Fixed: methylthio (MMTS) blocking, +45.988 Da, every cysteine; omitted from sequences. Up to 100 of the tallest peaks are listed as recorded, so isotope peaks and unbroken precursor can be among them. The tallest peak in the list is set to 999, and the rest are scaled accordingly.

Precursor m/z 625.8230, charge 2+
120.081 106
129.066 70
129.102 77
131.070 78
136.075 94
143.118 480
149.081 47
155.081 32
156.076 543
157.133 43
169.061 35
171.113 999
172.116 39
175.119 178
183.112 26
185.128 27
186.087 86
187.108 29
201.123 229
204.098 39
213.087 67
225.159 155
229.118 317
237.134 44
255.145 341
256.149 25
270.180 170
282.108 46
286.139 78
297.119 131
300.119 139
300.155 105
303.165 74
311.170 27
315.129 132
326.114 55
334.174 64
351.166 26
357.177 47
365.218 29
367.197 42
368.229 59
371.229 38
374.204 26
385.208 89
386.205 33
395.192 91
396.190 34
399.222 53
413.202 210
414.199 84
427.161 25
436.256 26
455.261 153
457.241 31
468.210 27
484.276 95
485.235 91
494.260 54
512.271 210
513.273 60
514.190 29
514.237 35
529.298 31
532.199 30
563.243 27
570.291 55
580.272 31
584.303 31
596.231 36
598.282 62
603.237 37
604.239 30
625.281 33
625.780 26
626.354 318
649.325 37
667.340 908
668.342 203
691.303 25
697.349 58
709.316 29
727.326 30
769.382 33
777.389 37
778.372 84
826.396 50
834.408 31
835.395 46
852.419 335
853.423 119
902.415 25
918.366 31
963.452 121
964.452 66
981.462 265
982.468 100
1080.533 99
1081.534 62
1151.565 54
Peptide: VAVEGQPDSIVH
Estimated confidence: confident, 99%
Modifications: none
Elemental formula: C54H87N15O19
Matched intensity: 73%
Ions assigned:
- b2, 171.113
- y6, 667.340
- y1, 156.076
- a2, 143.118
- y2, 255.145
- y8, 852.419
- internal-VE, 229.118
- y9, 981.462
- internal-SI, 201.123
- internal-PDSI, 413.202
- internal-PDSIV, 512.271
- y6 13C, 668.342
- b3, 270.180
- y4, 455.261
- internal-PDS, 300.119
- internal-EGQ, 315.129
- internal-EGQ-H2O, 297.119
- y9-H2O, 963.452
- y8 13C, 853.423
- internal-AVE, 300.155
- y9 13C, 982.468
- y10, 1080.533
- internal-GQ, 186.087
- b8-H2O, 778.372
- internal-VEGQ, 414.199
- internal-VEG, 286.139
- internal-PD, 213.087
- y9-H2O 13C, 964.452
- y6²⁺, 334.174
- y10 13C, 1081.534
- internal-PDSIV 13C, 513.273
- y3, 368.229
- y5, 570.291
- y11, 1151.565
- b4, 399.222
- internal-AVEG, 357.177
- y8-NH3, 835.395
- internal-PDS-H2O, 282.108
- y2-H2O, 237.134
- b2 13C, 172.116
- a4, 371.229
- y6-H2O, 649.325
- y7-H2O, 777.389
- y8-H2O, 834.408
- b6, 584.303
- internal-SI-H2O, 183.112
- y2 13C, 256.149

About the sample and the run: Sample species: Marchantia polymorpha. Proteins were subjected to digestion with trypsin. Measured on Orbitrap Exploris 480 (HCD).